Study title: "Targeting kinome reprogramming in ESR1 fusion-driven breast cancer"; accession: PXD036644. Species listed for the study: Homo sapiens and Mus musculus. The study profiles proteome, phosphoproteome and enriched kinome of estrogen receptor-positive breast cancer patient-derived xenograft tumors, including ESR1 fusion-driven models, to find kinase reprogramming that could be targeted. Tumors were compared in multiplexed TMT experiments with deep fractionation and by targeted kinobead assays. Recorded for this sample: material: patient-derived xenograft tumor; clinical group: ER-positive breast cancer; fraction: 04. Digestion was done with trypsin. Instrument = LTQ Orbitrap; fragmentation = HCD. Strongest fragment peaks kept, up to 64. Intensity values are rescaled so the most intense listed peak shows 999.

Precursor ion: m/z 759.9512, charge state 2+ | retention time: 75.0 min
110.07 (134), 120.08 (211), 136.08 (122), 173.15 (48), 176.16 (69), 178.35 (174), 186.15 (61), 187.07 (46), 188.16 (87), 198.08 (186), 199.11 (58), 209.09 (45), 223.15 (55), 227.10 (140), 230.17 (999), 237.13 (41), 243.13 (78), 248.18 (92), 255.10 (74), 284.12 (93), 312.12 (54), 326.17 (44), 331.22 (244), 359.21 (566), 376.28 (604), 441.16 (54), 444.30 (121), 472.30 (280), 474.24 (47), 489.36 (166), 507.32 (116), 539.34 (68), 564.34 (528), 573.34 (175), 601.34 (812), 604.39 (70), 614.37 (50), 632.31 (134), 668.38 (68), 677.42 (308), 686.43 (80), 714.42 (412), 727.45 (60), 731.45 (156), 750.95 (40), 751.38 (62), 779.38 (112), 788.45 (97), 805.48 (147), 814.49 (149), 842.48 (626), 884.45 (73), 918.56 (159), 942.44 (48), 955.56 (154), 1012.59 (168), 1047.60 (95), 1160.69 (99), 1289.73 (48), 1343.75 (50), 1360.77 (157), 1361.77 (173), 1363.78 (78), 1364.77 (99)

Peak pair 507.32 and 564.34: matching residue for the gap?
The distance between the peaks is 57.02, which fits the residue mass of glycine (G), 57.02.

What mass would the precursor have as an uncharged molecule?
1517.888 Da, where the mass equals 2 times (m/z − 1.00728).

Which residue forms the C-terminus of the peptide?
Lysine (K)

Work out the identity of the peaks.
- y1, 376.28
- y2, 507.32
- y3, 564.34
- y4, 677.42
- y5, 805.48
- y6, 918.56
- y7, 1047.60
- y8, 1160.69
- b1, 359.21
- b2, 472.30
- b3, 601.34
- b4, 714.42
- b5, 842.48
- b6, 955.56
- b7, 1012.59
- y5-NH3, 788.45
- a1, 331.22
- a2, 444.30
- a3, 573.34
- a4, 686.43
- a5, 814.49
- prec-H2O^2, 750.95
- internal LE, 243.13
- cleaved tag, 230.17

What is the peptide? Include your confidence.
{"(tmt)-ELELQIGMK(tmt)": "99%"}

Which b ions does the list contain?
b1, b2, b3, b4, b5, b6 and b7.

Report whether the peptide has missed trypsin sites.
Zero missed sites.